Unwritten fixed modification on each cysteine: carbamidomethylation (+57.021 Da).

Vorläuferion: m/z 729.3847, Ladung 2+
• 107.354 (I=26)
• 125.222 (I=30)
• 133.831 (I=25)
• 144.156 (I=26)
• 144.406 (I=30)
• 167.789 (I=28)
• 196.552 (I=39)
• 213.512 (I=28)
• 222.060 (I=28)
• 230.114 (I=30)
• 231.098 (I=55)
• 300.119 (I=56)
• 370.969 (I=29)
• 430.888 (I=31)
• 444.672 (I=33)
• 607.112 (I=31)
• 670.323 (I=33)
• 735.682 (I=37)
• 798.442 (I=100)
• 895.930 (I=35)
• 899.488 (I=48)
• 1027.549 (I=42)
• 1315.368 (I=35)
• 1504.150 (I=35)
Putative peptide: TESIQTPAVQEVR (confidence 0.90)
Chemical formula: C61H104N18O23
Cleavages seen: 4 of 12
Protein's organism: Sparus aurata
Observed mass: 1456.755 Da
Residues the ladder does not order: T1-E2, S3-I4, P7-R13
Annotated peaks: b2 at 231.098; b3-H2O at 300.119; y7 at 798.442; y8 at 899.488; y9 at 1027.549

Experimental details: This one is from Sparus aurata. Proteolysis: trypsin. The data come from Q Exactive.